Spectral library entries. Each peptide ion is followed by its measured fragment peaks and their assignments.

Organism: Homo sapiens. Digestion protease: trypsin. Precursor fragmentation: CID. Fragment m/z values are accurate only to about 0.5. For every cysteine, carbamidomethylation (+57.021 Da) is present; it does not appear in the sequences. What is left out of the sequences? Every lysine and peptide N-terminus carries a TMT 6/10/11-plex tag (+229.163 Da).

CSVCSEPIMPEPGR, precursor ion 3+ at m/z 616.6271
(211.2 5)
(278.2 10) <y5^2>
(329.3 9) <y3>
(342.3 8)
(343.9 9) <y6^2>
(358.1 5)
(368.9 5)
(376.4 8)
(447.6 4)
(448.9 100) <y8^2>
(467.7 20)
(468.5 5)
(476.5 8)
(477.3 7) <b2>
(514.7 11)
(525.4 21) <b7^2>
(528.4 12)
(544.9 10)
(553.7 13)
(555.3 68) <y5>
(556.3 18) <y5 13C>
(559.9 6)
(563.2 5)
(568.0 10)
(572.3 4)
(573.3 4)
(576.3 13) <b3>
(577.4 5) <b3 13C>
(580.6 5)
(581.9 56) <b8^2>
(584.5 8)
(585.6 6)
(586.4 7)
(588.1 5)
(590.1 6)
(592.3 4)
(596.1 7)
(600.3 22)
(601.4 5)
(602.2 5)
(603.2 7)
(604.5 8)
(605.5 7)
(607.8 40)
(647.5 49) <b9^2>
(663.5 6)
(678.5 4)
(686.4 23) <y6 or y12^2>
(687.5 6)
(736.3 14) <b4>
(745.7 4)
(760.3 11) <b11^2>
(780.8 7)
(793.4 5)
(805.4 5) <b5-18>
(815.1 10)
(816.8 8)
(823.4 5) <b5>
(846.1 6)
(896.4 29) <y8>
(897.6 13) <y8 13C>
(952.4 54) <b6>
(953.6 22)
(1162.5 6) <b8>
Confidence: 99%

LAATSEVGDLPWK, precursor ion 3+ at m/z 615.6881
(230.2 3)
(329.1 3)
(330.4 66) <y3^2>
(343.4 2) <b1>
(376.3 16) <y1>
(377.3 3) <y1 13C>
(379.9 2)
(386.9 4)
(433.2 4)
(451.3 29) <b7^2>
(472.8 4) <y6^2>
(479.9 8) <b8^2>
(485.3 3) <b3>
(488.0 3)
(489.3 2)
(497.6 2)
(514.0 5)
(528.4 9) <b9-18^2>
(537.5 29) <b9^2>
(546.4 4)
(554.0 3)
(557.8 5)
(562.4 22) <y2>
(563.6 2)
(571.3 5)
(580.2 3)
(585.0 9) <b10-18^2>
(586.3 3) <b4>
(593.2 7)
(594.0 100) <b10^2>
(595.4 2)
(600.5 3)
(602.2 3)
(604.0 4)
(606.8 16)
(629.3 3)
(633.3 3)
(642.8 12) <b11^2>
(652.8 3)
(658.5 7)
(659.3 98) <y3>
(660.4 28) <y3 13C>
(673.5 3) <b5>
(684.3 2)
(735.7 6)
(738.2 2)
(749.2 2)
(788.5 3)
(797.5 3)
(802.4 9) <b6>
(803.4 2) <b6 13C>
(808.4 4)
(844.4 8)
(845.5 3)
(846.3 3)
(852.1 2)
(872.3 2)
(901.6 7) <b7>
(904.6 18)
(1073.5 22) <b9>
(1074.6 8) <b9 13C>
(1075.7 2)
(1186.6 15) <b10>
(1187.8 12) <b10 13C>
Confidence: 99%